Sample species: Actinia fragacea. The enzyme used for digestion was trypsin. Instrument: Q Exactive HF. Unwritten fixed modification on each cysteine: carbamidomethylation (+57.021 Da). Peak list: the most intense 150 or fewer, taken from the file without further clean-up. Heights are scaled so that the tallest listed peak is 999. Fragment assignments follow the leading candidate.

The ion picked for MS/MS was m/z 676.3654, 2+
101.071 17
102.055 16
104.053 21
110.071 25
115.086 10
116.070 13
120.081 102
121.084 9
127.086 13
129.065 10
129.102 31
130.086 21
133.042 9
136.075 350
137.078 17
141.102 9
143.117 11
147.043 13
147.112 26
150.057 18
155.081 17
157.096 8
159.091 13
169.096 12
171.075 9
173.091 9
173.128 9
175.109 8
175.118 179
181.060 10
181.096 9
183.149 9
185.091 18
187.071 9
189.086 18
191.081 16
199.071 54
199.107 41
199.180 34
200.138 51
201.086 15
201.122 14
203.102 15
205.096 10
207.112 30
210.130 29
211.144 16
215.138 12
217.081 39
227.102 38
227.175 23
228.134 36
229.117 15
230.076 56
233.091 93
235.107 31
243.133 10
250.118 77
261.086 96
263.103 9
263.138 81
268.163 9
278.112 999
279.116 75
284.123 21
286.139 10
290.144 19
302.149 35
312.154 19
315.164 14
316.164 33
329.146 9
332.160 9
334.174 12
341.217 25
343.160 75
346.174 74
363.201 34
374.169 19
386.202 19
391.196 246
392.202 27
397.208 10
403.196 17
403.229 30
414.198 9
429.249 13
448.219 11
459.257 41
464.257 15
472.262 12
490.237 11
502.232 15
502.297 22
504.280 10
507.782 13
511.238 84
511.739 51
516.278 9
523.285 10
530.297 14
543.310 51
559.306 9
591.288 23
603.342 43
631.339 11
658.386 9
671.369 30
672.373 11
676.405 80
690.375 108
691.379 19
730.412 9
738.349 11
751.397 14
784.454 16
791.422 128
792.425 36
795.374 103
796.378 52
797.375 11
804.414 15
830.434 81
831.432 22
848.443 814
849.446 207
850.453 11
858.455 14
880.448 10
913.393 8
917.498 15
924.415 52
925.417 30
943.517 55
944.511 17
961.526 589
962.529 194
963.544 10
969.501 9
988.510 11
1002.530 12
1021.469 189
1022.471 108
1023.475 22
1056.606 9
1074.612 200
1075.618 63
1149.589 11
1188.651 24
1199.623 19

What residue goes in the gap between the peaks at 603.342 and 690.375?
Gap: 87.033 | Match: serine (S) | Residue mass: 87.032

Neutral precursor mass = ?
The calculation (m/z − 1.00728) × 2 returns 1350.716 Da.

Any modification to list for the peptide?
None.

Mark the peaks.
136.075 = imm(Y), 137.078 = imm(Y) M+1, 171.075 = int(TS-H2O), 173.128 = int(TV-CO), 175.118 = y1, 189.086 = int(TS), 199.180 = int(IL-CO), 200.138 = int(NI-CO), 201.122 = int(TV), 227.175 = int(IL), 228.134 = int(NI), 229.117 = int(LD), 250.118 = a2, 261.086 = b2-NH3, 278.112 = b2, 279.116 = b2 M+1, 290.144 = y2, 341.217 = int(NIL), 363.201 = a3, 374.169 = b3-NH3, 386.202 = y3-NH3, 391.196 = b3, 392.202 = b3 M+1, 403.229 = y3, 472.262 = y9-H2O^2, 502.297 = y4, 504.280 = b4, 603.342 = y5, 690.375 = y6, 691.379 = y6 M+1, 791.422 = y7, 792.425 = y7 M+1, 830.434 = y8-H2O, 831.432 = y8-H2O M+1, 848.443 = y8, 849.446 = y8 M+1, 850.453 = y8 M+2, 943.517 = y9-H2O, 961.526 = y9, 962.529 = y9 M+1, 1056.606 = y10-H2O, 1074.612 = y10, 1075.618 = y10 M+1, 1188.651 = y11

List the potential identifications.
YNILGTSTVLDR (99%)